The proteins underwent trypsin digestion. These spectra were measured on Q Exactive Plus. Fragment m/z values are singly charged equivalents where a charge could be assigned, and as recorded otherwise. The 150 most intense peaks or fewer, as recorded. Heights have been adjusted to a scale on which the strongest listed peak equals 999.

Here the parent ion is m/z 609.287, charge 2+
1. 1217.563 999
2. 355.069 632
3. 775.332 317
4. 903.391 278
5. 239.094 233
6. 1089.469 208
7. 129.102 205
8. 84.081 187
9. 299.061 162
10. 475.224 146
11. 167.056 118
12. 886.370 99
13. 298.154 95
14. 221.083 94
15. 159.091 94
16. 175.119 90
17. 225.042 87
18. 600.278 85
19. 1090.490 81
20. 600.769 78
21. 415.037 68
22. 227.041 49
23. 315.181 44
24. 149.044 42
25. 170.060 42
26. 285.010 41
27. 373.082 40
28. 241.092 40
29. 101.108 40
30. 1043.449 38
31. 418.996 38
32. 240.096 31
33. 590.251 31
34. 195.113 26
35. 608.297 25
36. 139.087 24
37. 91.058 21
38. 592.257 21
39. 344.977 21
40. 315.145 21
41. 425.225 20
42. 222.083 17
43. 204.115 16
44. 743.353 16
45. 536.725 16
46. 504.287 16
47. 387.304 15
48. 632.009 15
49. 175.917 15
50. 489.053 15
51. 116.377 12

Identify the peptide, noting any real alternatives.
KWQGQDGQDR (high)

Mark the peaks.
imm(K-NH3) = 84.081; a1 = 101.108; imm(W) = 159.091; y1 = 175.119; b2-NH3 = 298.154; b2 = 315.181; b3-H2O = 425.225; y4 = 475.224; y9-NH3(2+) = 536.725; y5 = 590.251; precursor-H2O(2+) = 600.278; precursor-NH3(2+) = 600.769; b6 = 743.353; y7 = 775.332; y8-NH3 = 886.370; y8 = 903.391; b9 = 1043.449; y9 = 1089.469; precursor = 1217.563